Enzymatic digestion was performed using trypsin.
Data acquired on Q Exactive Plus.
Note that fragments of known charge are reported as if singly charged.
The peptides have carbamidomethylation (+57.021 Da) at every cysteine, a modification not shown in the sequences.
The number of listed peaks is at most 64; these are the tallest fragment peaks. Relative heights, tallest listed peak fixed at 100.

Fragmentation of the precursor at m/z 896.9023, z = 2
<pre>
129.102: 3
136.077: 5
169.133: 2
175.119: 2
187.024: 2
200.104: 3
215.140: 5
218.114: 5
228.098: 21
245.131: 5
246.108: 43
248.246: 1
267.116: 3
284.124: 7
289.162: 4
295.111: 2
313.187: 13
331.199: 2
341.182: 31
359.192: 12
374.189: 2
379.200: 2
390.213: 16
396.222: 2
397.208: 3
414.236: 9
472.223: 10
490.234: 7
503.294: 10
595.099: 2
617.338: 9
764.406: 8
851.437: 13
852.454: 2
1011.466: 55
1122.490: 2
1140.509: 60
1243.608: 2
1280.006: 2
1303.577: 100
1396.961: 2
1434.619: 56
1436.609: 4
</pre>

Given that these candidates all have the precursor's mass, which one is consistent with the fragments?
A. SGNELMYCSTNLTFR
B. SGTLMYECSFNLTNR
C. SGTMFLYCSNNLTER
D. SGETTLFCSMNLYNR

SGTLMYECSFNLTNR, labeled B. How many b and y ions does each candidate match? 1 for A, 14 for B, 2 for C and 2 for D.

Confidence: confident
Annotation:
1303.58 → y10
1140.51 → y9
1434.62 → y11
1011.47 → y8
246.11 → b3
341.18 → b4-H2O
228.10 → b3-H2O
390.21 → y3
851.44 → y7
359.19 → b4
472.22 → b5-H2O
503.29 → y4
617.34 → y5
764.41 → y6
490.23 → b5
218.11 → a3
215.14 → TL internal
136.08 → immonium Y
245.13 → LM internal
289.16 → y2
267.12 → MY-CO internal
295.11 → MY internal
331.20 → a4
1122.49 → y9-H2O
175.12 → y1